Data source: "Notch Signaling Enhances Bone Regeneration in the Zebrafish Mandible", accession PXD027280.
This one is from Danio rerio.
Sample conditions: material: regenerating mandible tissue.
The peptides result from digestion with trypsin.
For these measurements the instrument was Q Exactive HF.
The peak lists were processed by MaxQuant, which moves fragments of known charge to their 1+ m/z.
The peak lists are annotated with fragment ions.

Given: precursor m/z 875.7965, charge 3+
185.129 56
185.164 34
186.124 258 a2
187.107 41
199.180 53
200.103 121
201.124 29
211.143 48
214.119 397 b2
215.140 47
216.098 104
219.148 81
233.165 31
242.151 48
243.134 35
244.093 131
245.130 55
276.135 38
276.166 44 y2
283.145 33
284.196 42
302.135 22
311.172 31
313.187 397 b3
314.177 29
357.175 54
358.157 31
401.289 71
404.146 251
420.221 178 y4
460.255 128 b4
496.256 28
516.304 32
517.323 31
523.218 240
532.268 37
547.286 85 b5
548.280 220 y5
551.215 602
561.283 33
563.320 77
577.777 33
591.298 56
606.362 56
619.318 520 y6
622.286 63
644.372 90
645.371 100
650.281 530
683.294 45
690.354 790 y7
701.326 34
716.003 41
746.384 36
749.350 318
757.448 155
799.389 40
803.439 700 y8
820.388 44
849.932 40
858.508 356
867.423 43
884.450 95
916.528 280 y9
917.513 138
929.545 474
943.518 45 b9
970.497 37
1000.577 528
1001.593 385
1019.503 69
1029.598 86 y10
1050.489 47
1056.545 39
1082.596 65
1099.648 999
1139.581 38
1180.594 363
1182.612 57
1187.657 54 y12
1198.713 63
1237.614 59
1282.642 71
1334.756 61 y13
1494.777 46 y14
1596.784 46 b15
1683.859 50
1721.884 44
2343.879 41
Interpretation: NVVFSPLSVSTC[Carbamidomethyl]FSALLLAAQGSTR
Assignment confidence: 99%
Other contenders: n/a
PTMs: carbamidomethylation on C12 | Elemental formula: C116H189N31O36S | Precursor mass error: +1.7 ppm | Share of listed intensity explained: 34% | Cleavages seen: 16 of 24 | Species: Danio rerio | Measured neutral mass: 2624.368 Da